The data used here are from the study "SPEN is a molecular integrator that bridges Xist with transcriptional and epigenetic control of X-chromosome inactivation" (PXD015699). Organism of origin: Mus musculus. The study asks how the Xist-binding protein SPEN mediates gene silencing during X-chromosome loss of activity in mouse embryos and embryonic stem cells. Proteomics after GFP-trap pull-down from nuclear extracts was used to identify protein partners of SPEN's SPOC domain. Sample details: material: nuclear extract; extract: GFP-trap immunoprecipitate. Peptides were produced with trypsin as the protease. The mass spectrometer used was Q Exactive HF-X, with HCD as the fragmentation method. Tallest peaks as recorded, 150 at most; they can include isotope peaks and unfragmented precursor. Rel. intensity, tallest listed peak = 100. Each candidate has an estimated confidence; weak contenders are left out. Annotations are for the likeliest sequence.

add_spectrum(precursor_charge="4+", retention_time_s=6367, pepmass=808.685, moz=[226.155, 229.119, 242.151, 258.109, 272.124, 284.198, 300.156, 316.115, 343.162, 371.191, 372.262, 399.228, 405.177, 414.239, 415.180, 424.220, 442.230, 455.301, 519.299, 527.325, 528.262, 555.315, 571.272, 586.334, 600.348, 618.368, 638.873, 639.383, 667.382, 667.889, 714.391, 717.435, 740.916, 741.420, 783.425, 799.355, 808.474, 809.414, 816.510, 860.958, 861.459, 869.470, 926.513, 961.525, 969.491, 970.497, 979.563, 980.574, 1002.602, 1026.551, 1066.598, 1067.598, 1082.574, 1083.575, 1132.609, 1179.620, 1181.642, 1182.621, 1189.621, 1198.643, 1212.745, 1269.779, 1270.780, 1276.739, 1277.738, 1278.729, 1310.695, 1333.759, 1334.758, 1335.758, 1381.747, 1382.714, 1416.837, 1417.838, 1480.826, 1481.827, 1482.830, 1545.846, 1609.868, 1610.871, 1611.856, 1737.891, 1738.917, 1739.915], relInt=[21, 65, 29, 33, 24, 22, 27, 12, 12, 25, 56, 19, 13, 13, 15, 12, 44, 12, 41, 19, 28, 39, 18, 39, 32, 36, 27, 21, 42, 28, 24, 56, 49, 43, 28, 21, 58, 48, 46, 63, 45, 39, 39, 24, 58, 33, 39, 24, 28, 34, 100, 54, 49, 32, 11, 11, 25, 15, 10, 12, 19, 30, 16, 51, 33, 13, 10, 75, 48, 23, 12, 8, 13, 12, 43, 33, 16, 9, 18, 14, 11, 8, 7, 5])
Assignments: 226.155 [PK internal], 229.119 [ID internal], 242.151 [LQ internal], 258.109 [QE internal], 272.124 [DGV internal], 284.198 [b3], 300.156 [VEA internal], 316.115 [EAD internal], 371.191 [LQE internal], 372.262 [y3], 399.228 [b4], 405.177 [QEF internal], 415.180 [VEAD internal], 442.230 [EALQ internal], 455.301 [y4-CH4SO], 519.299 [y4], 555.315 [b6], 618.368 [y5], 638.873 [y11^2], 667.382 [y12^2], 667.889 [y12^2 13C], 717.435 [y6], 740.916 [y13^2], 741.420 [y13^2 13C], 783.425 [b8], 816.510 [y7], 860.958 [y15-NH3^2], 861.459 [y15-NH3^2 13C], 869.470 [y15^2], 961.525 [y17^2], 969.491 [b10], 970.497 [b10 13C], 979.563 [y8], 980.574 [y8 13C], 1002.602 [y9-CH4SO], 1066.598 [y9], 1067.598 [y9 13C], 1082.574 [b11], 1083.575 [b11 13C], 1181.642 [b12], 1212.745 [y11-CH4SO], 1276.739 [y11], 1277.738 [y11 13C], 1310.695 [b13], 1333.759 [y12], 1334.758 [y12 13C], 1335.758 [y12 13C2], 1416.837 [y13-CH4SO], 1417.838 [y13-CH4SO 13C], 1480.826 [y13], 1481.827 [y13 13C], 1482.830 [y13 13C2], 1609.868 [y14], 1610.871 [y14 13C]
Best candidate: GLIDGVVEADLVEALQEFGPISYVVVM[Oxidation]PKK (very strong)
PTMs: oxidation on M27
Monoisotopic mass: 3230.7149 Da
Backbone bonds with an ion: 20 of 29
Protein's organism: Mus musculus
Observed mass: 3230.711 Da